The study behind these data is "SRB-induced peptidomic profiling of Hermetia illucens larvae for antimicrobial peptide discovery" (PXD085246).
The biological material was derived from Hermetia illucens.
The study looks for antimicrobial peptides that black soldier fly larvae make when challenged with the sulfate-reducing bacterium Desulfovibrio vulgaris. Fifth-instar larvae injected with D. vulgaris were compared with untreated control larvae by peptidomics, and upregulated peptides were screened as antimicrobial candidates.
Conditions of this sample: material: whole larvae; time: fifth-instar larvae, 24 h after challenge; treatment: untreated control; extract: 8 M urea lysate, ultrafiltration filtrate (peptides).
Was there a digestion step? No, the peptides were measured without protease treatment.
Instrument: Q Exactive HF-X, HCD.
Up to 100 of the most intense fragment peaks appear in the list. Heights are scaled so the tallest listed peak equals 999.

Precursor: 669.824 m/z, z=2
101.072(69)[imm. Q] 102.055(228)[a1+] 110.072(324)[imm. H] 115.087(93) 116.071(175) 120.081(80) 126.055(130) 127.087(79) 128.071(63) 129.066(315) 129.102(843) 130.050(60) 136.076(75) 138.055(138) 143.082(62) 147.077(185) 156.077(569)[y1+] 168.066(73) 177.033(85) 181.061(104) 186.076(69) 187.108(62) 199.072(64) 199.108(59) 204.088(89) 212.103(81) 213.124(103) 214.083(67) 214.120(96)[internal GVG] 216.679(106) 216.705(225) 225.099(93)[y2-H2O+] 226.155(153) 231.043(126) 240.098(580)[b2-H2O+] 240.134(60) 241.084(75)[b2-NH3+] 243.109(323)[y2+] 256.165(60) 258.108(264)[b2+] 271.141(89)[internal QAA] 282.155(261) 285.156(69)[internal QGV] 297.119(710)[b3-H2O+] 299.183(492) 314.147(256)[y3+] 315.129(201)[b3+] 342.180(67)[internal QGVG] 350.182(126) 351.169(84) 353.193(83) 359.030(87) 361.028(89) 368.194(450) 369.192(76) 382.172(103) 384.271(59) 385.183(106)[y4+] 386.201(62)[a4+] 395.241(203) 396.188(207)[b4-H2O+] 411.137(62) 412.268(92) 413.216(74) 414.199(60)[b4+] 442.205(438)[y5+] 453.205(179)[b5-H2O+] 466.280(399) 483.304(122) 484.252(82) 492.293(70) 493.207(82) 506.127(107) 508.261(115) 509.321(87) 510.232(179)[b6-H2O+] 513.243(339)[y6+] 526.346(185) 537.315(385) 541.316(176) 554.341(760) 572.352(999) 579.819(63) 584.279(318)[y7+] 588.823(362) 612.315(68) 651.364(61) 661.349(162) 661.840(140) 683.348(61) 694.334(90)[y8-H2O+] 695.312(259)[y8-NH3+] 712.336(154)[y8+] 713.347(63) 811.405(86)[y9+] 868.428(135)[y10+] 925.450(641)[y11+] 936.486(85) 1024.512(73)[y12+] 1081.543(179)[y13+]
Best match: EQGVGGVQAAGAASH (99%)
Molecular formula: C54H87N19O21
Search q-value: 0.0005
Measured neutral mass: 1337.633 Da
Residues whose order the peaks leave open: E1-Q2